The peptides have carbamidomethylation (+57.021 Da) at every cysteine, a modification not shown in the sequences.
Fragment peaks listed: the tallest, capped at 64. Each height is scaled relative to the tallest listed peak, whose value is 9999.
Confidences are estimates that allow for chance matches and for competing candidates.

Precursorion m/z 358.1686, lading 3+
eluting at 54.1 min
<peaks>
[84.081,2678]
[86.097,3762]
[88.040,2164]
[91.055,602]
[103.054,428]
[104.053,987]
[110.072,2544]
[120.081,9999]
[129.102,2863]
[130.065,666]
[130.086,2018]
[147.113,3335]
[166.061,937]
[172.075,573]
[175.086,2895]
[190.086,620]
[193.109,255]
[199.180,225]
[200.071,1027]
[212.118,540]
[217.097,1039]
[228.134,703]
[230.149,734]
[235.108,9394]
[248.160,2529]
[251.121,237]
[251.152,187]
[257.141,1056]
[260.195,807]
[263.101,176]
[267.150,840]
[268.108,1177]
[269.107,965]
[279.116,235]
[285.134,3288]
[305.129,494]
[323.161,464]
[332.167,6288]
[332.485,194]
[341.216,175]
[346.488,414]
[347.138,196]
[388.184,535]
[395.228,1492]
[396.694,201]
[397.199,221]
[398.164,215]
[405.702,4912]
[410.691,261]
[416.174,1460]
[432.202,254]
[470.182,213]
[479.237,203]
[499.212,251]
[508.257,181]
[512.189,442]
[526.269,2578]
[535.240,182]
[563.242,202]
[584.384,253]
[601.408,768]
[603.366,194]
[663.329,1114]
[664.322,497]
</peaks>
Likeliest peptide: DFFHMFTK
Confidence in the match: 99%
Modifications: none; Chemical formula: C52H69N11O12S; Precursor mass error: -0.8 ppm; Cleavages seen: 7 of 7; Protein match: Proteasome subunit alpha type (PSYICH_LOCUS7983, A0A9P0G9H0); Residues: 224-231; Precursor neutral mass: 1071.484 Da; Order not fixed by the main ion series: none
Fragment assignments:
<peaks>
[84.081,2678] = immonium K-NH3
[86.097,3762] = unknown
[88.040,2164] = a1
[91.055,602] = unknown
[103.054,428] = unknown
[104.053,987] = immonium M
[110.072,2544] = immonium H
[120.081,9999] = immonium F
[129.102,2863] = y1-H2O
[130.065,666] = unknown
[130.086,2018] = y1-NH3
[147.113,3335] = y1
[166.061,937] = unknown
[172.075,573] = unknown
[175.086,2895] = unknown
[190.086,620] = unknown
[193.109,255] = unknown
[199.180,225] = unknown
[200.071,1027] = unknown
[212.118,540] = unknown
[217.097,1039] = unknown
[228.134,703] = unknown
[230.149,734] = y2-H2O
[235.108,9394] = a2
[248.160,2529] = y2
[251.121,237] = internal MF-CO
[251.152,187] = unknown
[257.141,1056] = internal FH-CO
[260.195,807] = unknown
[263.101,176] = b2
[267.150,840] = unknown
[268.108,1177] = unknown
[269.107,965] = internal HM
[279.116,235] = internal MF
[285.134,3288] = internal FH
[305.129,494] = unknown
[323.161,464] = y5-H2O^2
[332.167,6288] = y5^2
[332.485,194] = unknown
[341.216,175] = unknown
[346.488,414] = unknown
[347.138,196] = unknown
[388.184,535] = unknown
[395.228,1492] = y3
[396.694,201] = y6-H2O^2
[397.199,221] = unknown
[398.164,215] = unknown
[405.702,4912] = y6^2
[410.691,261] = unknown
[416.174,1460] = internal FHM
[432.202,254] = internal FFH
[470.182,213] = unknown
[479.237,203] = y7^2
[499.212,251] = unknown
[508.257,181] = y4-H2O
[512.189,442] = unknown
[526.269,2578] = y4
[535.240,182] = unknown
[563.242,202] = internal FFHM
[584.384,253] = unknown
[601.408,768] = unknown
[603.366,194] = unknown
[663.329,1114] = y5
[664.322,497] = unknown
</peaks>

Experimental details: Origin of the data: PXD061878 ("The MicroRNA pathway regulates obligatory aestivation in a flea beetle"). The sample comes from Psylliodes chrysocephalus. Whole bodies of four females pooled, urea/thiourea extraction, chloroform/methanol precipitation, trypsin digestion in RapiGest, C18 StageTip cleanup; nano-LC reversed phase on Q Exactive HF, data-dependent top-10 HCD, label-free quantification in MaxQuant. Conditions of this sample: material: whole body, adult females (pool of 4). enzyme=trypsin. Peptide fragmentation: HCD.